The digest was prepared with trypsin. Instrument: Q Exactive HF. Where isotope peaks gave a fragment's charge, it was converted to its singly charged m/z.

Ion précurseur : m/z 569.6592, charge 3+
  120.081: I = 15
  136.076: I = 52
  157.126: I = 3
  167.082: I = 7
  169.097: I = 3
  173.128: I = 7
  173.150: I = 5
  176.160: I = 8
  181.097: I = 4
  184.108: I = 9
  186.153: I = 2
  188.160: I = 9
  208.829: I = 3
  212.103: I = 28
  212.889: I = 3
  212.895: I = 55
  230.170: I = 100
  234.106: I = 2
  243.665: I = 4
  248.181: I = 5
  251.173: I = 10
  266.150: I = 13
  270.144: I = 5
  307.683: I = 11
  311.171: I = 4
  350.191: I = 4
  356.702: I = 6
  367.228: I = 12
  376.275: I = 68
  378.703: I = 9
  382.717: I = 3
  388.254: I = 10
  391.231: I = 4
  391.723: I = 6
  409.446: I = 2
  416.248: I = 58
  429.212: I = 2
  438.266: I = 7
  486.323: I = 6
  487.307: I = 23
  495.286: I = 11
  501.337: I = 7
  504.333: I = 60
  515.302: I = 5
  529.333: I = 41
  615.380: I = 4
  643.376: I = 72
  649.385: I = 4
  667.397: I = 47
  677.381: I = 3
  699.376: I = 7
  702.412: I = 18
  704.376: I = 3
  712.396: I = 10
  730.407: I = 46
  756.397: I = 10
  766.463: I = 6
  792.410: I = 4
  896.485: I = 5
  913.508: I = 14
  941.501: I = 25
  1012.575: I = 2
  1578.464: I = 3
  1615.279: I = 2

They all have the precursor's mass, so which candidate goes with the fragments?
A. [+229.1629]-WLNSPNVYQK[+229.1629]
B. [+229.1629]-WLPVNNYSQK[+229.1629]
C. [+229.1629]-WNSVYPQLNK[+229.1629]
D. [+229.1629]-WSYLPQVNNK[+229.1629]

A, sequence [+229.1629]-WLNSPNVYQK[+229.1629].

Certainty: confident
Marked peaks:
- imm. Y, 136.076
- int PN-CO, 184.108
- int PN, 212.103
- intact tag, 230.170
- int PNV, 311.171
- y1, 376.275
- a1, 388.254
- b1, 416.248
- y2-H2O, 486.323
- y2-NH3, 487.307
- a2, 501.337
- y2, 504.333
- b2, 529.333
- a3, 615.380
- b3, 643.376
- y3-H2O, 649.385
- y3, 667.397
- a4, 702.412
- b4-H2O, 712.396
- b4, 730.407
- y4, 766.463
- a6, 913.508
- b6, 941.501